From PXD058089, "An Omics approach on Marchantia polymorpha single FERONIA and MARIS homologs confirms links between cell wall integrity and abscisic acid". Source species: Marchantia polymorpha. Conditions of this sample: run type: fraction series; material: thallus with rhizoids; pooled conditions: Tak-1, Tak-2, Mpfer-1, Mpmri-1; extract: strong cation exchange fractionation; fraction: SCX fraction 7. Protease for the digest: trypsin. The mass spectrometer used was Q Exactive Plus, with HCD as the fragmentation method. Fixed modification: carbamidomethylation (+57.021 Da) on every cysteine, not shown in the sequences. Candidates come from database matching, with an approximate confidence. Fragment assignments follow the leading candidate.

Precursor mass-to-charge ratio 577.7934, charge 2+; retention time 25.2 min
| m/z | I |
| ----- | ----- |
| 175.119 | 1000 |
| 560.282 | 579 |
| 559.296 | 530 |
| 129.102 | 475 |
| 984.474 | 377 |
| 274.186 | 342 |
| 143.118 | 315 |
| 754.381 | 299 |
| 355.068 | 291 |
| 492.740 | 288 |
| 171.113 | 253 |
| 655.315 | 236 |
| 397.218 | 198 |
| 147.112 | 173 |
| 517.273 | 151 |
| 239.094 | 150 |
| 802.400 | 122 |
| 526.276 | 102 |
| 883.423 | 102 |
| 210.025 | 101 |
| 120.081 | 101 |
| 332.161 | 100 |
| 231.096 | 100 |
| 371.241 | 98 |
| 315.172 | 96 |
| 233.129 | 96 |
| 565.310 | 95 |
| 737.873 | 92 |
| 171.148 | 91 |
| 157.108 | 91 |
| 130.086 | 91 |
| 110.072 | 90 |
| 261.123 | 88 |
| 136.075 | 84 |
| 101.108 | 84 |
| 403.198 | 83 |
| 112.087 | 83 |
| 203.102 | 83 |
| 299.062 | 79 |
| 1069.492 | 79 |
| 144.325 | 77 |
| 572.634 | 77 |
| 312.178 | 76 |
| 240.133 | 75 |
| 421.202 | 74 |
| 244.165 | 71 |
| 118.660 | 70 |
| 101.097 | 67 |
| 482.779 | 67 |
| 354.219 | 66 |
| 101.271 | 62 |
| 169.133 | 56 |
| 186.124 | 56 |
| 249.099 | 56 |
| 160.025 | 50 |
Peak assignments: [(175.119, "y1"), (274.186, "y2"), (526.276, "y4"), (655.315, "y5"), (754.381, "y6"), (883.423, "y7"), (984.474, "y8"), (492.740, "y8^2"), (171.113, "b2"), (157.108, "y1-H2O"), (143.118, "a2"), (244.165, "a3"), (110.072, "immonium H"), (112.087, "immonium R-NH3")]
Rank 1: AVTEVEHDVR [secure]
Modified residues: none
Formula: C48H79N15O18
Monoisotopic mass: 1153.5728 Da
Mass error: -0.4 ppm
Explained intensity: 41%
Backbone bonds with an ion: 7 of 9
Observed mass: 1153.572 Da
Order taken from the database: A1-V2, H7-D8